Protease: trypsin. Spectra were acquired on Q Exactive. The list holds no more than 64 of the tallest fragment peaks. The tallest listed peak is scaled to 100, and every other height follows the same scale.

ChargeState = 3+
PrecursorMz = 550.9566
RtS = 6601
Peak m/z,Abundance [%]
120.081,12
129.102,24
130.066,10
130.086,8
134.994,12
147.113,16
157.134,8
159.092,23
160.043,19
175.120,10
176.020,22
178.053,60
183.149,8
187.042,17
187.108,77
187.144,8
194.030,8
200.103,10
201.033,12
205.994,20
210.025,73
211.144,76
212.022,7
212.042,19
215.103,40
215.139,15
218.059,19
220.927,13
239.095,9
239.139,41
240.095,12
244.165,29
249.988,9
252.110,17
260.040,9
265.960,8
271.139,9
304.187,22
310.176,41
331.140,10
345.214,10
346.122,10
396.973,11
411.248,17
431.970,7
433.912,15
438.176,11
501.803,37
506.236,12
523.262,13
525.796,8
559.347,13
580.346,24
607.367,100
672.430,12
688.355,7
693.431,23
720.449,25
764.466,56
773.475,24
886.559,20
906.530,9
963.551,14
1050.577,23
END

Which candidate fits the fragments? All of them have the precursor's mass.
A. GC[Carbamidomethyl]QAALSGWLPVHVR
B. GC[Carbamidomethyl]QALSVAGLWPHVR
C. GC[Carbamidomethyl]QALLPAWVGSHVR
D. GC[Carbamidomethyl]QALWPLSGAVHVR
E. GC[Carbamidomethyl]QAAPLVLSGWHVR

The answer is A.

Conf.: firm, 99%
Fragment annotation:
ion	m/z
y1	175.120
y3	411.248
y5	607.367
y5++	304.187
y6	720.449
y7	906.530
y8	963.551
y9	1050.577
y9++	525.796
b2	218.059
b3	346.122
QAA internal	271.139
SGW internal	331.140
imm W	159.092